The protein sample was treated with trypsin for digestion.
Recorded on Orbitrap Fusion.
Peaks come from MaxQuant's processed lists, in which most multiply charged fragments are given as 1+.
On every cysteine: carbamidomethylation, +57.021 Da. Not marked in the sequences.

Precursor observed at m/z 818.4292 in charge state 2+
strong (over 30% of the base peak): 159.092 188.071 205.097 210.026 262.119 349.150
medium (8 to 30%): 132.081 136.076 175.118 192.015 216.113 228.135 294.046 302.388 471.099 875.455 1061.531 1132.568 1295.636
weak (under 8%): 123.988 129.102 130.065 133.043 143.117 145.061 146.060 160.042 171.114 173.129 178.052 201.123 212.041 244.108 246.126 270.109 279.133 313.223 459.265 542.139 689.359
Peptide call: GLGLYAWSVTEGVQR (prob. 0.99)
PTMs: none
Molecular formula: C74H114N20O22
Calculated mass: 1634.8417 Da
Error: +1.3 ppm
Bonds covered: 9 of 14
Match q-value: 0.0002
Measured neutral mass: 1634.844 Da
Peaks accounted for:
- immonium Y, 136.076
- a(2), 143.117
- immonium W, 159.092
- b(2), 171.114
- y(1), 175.118
- b(3), 228.135
- y(4), 459.265
- y(6), 689.359
- y(8), 875.455
- y(9), 1061.531
- y(10), 1132.568
- y(11), 1295.636